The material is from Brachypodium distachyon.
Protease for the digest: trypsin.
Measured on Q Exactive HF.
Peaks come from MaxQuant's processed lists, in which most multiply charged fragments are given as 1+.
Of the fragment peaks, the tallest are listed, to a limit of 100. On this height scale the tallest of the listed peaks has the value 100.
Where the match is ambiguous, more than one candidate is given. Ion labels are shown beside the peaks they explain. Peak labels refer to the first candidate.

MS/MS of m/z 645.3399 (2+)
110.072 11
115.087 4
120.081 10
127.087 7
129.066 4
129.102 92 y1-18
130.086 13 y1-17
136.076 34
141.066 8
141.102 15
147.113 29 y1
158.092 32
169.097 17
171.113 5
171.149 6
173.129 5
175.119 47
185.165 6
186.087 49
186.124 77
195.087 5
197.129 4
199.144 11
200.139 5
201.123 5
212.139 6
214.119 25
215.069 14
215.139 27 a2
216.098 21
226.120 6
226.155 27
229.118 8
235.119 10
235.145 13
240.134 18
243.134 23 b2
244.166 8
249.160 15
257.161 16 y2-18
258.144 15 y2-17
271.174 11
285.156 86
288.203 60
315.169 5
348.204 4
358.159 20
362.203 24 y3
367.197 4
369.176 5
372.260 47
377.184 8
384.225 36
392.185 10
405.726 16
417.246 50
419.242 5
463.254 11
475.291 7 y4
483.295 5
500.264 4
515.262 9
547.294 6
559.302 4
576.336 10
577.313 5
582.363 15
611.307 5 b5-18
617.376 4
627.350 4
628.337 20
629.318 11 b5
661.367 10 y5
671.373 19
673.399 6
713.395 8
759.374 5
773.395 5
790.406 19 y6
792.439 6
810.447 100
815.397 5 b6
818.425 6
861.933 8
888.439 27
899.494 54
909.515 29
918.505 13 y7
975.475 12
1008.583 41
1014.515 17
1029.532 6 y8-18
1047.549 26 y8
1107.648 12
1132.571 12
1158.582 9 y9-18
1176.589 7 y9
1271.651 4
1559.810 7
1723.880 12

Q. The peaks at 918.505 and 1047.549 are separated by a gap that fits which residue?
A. Gap of 129.044 observed, consistent with residue mass 129.043 for glutamate (E).

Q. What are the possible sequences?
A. LEEKEWISQK (confident)